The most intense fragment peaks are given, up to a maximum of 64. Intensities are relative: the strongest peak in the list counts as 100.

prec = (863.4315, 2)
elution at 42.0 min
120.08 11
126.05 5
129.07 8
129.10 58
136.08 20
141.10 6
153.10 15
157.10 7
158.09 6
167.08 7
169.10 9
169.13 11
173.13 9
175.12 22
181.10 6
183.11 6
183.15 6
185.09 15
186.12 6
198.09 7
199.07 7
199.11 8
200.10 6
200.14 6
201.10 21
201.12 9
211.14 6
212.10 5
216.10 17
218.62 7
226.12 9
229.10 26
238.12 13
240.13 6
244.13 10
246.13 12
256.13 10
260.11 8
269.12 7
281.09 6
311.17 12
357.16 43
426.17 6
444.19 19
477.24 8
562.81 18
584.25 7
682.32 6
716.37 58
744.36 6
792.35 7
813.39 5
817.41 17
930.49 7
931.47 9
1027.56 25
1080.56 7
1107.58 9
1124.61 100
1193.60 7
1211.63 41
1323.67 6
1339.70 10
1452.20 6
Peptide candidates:
#1 ASPMQSPPLTPAATNSR: 0.99
Calculated mass: 1724.8516 Da | Mass error: -1.8 ppm | Backbone bonds with an ion: 10 of 16 | Neutral mass: 1724.848 Da
Fragment annotation:
ion	m/z
int. PA-CO	141.10
int. SP-CO	157.10
y1-NH3	158.09
int. SP-H2O	167.08
int. PA	169.10
y1	175.12
int. TP-H2O	181.10
int. PL-CO	183.15
int. SP	185.09
int. QS-H2O	198.09
int. TP	199.11
int. PM-CO	201.10
int. PL	211.14
int. QS	216.10
int. AAT-H2O	226.12
int. PM	229.10
b3-H2O	238.12
int. PAA	240.13
int. AAT	244.13
b3	256.13
int. MQ	260.11
int. PMQ	357.16
int. SPMQ	444.19
y4	477.24
y11^2+	562.81
b6-H2O	584.25
y7	716.37
y8	817.41
y9	930.49
y10	1027.56
y11-NH3	1107.58
y11	1124.61
y12	1211.63
y13	1339.70

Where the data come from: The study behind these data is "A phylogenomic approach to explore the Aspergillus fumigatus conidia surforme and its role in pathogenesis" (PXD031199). The sample: material: conidial surface peptides (trypsin shaving); medium: potato dextrose agar. The digest was prepared with trypsin. Data acquired on Q Exactive HF.